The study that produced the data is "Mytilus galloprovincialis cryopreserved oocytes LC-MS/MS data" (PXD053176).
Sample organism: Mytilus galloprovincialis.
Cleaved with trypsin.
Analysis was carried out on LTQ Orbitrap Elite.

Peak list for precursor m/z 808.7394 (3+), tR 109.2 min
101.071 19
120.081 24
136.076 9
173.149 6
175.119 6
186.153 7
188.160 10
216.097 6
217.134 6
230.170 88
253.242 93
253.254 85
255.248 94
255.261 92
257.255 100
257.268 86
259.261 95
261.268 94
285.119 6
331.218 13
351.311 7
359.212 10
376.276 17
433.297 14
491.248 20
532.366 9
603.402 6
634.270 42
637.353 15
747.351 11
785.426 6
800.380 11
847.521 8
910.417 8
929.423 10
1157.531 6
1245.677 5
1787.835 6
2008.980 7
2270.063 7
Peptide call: [+229.1629]-EC[+57.0215]DIYK[+229.1629]EEFDTC[+57.0215]K[+229.1629]
Posterior probability: 0.99
Molecular formula: C97[13C]12H169N20[15N]3O34S2
Theoretical neutral mass: 2423.1957 Da
Error: +0.3 ppm
Backbone bonds with an ion: 7 of 12
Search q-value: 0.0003
Protein: Synaptic plasticity regulator PANTS (MGAL_10B073191, A0A8B6C1P1)
Residues: 17-29
Protein's organism: Mytilus galloprovincialis
Neutral mass: 2423.196 Da
Residues the ladder does not order: C2-D3, E7-D10, T11-C12
Explained peaks: 120.081: Imm-F | 136.076: Imm-Y | 230.170: tag ion | 331.218: a1 | 359.212: b1 | 376.276: y1 | 491.248: a2 | 634.270: b3 | 637.353: y3 | 747.351: b4 | 910.417: b5 | 1157.531: y7